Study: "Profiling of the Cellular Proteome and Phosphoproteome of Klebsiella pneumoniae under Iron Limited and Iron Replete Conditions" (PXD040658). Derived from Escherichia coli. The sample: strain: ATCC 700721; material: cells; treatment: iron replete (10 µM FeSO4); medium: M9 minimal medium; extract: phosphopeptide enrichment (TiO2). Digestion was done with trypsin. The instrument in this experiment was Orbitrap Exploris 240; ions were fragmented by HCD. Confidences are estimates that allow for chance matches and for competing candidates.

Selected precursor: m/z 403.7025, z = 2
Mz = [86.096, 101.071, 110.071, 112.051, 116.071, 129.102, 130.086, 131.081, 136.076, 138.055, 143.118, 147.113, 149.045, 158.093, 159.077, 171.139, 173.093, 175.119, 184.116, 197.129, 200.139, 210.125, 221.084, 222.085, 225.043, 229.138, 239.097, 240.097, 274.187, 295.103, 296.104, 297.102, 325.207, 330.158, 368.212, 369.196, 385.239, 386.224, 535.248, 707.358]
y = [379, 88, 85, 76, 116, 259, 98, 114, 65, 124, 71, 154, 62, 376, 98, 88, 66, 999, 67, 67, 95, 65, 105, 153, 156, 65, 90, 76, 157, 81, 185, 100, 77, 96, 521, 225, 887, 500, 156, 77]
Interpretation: TGLSGTDR
P(correct): 90%
Precursor mass error: -3.2 ppm | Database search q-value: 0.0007 | Protein: Colicin V production protein (cvpA, P08550) | Protein's organism: Escherichia coli | Observed mass: 805.390 Da
Ions assigned: 86.096 [immonium L/I]; 131.081 [a2]; 158.093 [y1-NH3]; 159.077 [b2]; 175.119 [y1]; 535.248 [y5]